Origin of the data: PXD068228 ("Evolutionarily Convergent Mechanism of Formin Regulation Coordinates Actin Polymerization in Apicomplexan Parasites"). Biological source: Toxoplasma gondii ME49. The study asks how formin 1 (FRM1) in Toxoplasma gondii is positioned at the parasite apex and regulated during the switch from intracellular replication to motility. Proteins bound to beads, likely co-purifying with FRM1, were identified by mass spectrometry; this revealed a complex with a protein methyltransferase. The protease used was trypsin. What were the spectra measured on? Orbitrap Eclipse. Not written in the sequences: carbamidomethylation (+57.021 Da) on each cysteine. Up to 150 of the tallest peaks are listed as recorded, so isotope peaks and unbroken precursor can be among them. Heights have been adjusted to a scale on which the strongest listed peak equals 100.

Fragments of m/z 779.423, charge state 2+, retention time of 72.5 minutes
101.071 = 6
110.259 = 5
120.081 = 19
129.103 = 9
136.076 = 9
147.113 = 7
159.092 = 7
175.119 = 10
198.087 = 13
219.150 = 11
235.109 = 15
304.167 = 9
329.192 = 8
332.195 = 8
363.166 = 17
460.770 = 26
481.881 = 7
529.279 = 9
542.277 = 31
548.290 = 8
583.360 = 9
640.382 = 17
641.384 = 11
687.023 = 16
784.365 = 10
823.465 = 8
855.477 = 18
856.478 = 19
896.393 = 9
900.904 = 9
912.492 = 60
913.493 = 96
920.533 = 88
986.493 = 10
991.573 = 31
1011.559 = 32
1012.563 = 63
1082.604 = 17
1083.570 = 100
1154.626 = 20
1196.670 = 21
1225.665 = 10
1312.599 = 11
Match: GSAFLAVGGSAGPPLTR
Confidence: confident, 99%
Other contenders: n/a
Chemical formula: C69H112N20O21; Theoretical neutral mass: 1556.8311 Da; Explained intensity: 28%; Bonds covered: 8 of 16; Organism: Toxoplasma gondii; Precursor neutral mass: 1556.831 Da
Ions assigned:
* 120.08 = immonium F
* 175.12 = y1
* 198.09 = b3-H2O
* 363.17 = b4
* 529.28 = b6-H2O
* 583.36 = y5
* 640.38 = y6
* 641.38 = y6+i
* 855.48 = y9
* 856.48 = y9+i
* 912.49 = y10
* 1011.56 = y11
* 1082.60 = y12